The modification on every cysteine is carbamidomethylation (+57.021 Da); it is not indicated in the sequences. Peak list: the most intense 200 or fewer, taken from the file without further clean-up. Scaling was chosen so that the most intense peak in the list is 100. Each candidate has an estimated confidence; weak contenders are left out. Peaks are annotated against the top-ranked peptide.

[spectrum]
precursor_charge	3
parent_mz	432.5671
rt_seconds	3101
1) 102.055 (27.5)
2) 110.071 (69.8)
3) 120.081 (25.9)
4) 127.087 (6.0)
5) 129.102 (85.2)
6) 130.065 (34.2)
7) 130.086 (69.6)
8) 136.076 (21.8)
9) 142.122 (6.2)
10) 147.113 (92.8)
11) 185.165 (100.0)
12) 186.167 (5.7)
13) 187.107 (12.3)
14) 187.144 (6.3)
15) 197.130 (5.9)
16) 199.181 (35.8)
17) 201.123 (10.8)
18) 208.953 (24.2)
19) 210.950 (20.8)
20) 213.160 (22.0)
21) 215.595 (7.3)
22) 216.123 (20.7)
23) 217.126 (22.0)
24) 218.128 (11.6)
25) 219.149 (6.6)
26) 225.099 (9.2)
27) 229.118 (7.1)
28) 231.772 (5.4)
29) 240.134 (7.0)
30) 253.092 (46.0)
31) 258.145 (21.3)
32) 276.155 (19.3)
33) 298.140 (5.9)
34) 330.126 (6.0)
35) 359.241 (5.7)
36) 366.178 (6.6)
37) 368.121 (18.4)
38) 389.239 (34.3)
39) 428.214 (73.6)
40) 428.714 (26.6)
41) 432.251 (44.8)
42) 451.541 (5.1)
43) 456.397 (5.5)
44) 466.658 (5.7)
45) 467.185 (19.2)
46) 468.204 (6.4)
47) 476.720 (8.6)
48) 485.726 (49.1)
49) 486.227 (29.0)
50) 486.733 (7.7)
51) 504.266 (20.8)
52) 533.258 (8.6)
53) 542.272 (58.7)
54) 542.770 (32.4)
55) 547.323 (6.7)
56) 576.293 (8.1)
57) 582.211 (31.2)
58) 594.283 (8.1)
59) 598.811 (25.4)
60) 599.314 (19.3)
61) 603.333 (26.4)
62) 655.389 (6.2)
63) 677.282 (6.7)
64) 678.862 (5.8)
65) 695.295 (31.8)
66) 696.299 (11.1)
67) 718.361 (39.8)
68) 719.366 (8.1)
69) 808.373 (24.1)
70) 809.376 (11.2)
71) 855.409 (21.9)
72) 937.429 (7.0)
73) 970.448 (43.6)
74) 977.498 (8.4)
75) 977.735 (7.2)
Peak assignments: immonium E 102.055, immonium H 110.071, y1-18 129.102, y1-17 130.086, y1 147.113, a2 185.165, a2+i 186.167, ID-28 internal 201.123, b2 213.160, DH-28 internal 225.099, ID internal 229.118, DH internal 253.092, y2-18 258.145, y2 276.155, IDH internal 366.178, DHD internal 368.121, y3 389.239, y7(2+) 428.214, y7(2+)+i 428.714, DHDV internal 467.185, y8-18(2+) 476.720, y8(2+) 485.726, y8(2+)+i 486.227, y8(2+)+2i 486.733, y4 504.266, y9-18(2+) 533.258, y9(2+) 542.272, y9(2+)+i 542.770, y10(2+) 598.811, y10(2+)+i 599.314, y5 603.333, y6 718.361, y6+i 719.366, y8 970.448
Plausible peptides:
* VLIDHDVDLEK | very high
PTMs: none
Formula: C57H94N14O20
Monoisotopic mass: 1294.6769 Da
Matched intensity: 67%
Protein's organism: Homo sapiens
Observed mass: 1294.679 Da

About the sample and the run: organism=Homo sapiens. Recorded for this sample: method: Q Exactive, LC-MS/MS. Fragmentation was carried out by HCD.